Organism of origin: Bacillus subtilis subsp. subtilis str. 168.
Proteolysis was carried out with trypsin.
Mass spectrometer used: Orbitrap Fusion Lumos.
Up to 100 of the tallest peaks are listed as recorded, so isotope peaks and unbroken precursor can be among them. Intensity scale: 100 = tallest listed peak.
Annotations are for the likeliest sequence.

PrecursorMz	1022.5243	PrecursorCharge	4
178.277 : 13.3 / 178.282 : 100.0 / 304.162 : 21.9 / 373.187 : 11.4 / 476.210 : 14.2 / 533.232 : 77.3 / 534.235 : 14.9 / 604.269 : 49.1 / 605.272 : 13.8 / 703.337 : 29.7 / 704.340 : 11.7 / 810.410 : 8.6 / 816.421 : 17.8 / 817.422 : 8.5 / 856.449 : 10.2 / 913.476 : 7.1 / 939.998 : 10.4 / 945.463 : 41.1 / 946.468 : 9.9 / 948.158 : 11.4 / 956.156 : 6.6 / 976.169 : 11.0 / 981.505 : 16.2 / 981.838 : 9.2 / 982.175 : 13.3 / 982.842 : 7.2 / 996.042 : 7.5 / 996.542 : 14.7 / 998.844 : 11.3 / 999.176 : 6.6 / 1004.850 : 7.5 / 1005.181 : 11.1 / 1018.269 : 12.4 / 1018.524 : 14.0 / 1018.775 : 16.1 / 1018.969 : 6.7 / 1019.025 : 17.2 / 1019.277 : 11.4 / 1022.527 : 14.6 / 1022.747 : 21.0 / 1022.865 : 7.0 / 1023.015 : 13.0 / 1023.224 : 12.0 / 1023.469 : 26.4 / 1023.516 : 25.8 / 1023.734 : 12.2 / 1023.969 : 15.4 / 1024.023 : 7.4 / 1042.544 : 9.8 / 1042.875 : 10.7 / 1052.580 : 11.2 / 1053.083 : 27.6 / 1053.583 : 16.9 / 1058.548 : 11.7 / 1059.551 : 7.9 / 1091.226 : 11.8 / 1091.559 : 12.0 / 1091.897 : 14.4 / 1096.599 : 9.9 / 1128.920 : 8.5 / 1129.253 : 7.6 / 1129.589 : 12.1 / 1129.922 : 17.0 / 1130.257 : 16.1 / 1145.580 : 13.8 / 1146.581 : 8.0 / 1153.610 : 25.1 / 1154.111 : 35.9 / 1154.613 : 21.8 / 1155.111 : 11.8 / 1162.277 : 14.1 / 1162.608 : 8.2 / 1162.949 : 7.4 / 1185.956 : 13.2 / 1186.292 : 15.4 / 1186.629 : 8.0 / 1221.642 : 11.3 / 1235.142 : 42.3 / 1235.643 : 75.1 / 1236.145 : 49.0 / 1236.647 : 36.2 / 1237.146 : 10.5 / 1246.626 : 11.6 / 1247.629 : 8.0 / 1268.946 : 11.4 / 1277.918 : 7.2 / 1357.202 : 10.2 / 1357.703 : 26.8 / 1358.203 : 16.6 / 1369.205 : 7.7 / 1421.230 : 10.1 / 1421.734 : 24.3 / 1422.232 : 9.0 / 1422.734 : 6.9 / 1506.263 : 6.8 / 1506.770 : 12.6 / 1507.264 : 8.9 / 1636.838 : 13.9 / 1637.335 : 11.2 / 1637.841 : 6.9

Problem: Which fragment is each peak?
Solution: y_5 (533.232), b_20 2+ 13C (1235.643), y_6 (604.269), b_20 2+ 13C2 (1236.145), b_20 2+ (1235.142), y_9 (945.463), b_20 2+ 13C3 (1236.647), b_19 2+ 13C (1154.111), y_7 (703.337), b_22 2+ 13C (1357.703), b_19 2+ (1153.610), b_23 2+ 13C (1421.734), y_2 (304.162), b_19 2+ 13C2 (1154.613), y_8 (816.421), parent-NH3 4+ 13C3 (1019.025), b_28 3+ 13C3 (1129.922), b_22 2+ 13C2 (1358.203), b_24 3+ (981.505), parent-NH3 4+ 13C2 (1018.775), y_5 13C (534.235), b_16 2+ 13C (996.542), parent 4+ (1022.527), y_4 (476.210), parent-NH3 4+ 13C (1018.524), y_11 (1145.580), y_6 13C (605.272), b_24 3+ 13C2 (982.175), b_25-H2O 2+ 13C (1506.770), parent-NH3 4+ (1018.269), b_28 3+ 13C2 (1129.589), b_19 2+ 13C3 (1155.111), y_7 13C (704.340), y_10 (1058.548), y_12 (1246.626), int. PFQ (373.187), b_22 2+ (1357.202), b_23 2+ (1421.230), y_9 13C (946.468), b_24 3+ 13C (981.838), b_23 2+ 13C2 (1422.232), b_25-H2O 2+ 13C2 (1507.264), y_8 13C (817.422), b_28 3+ (1128.920), y_12 13C (1247.629), y_11 13C (1146.581), y_10 13C (1059.551), b_28 3+ 13C (1129.253), b_16 2+ (996.042), b_23 2+ 13C3 (1422.734), b_25-H2O 2+ (1506.263)

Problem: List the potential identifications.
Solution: IILVINEQEREHFQQLLSDYPFQTSIELVAGGDER
How sure: 99%

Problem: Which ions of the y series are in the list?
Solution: y2, y4, y5, y6, y7, y8, y9, y10, y11 and y12.

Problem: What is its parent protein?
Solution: 2-C-methyl-D-erythritol 4-phosphate cytidylyltransferase (ispD, Q06755), residues 49 to 83.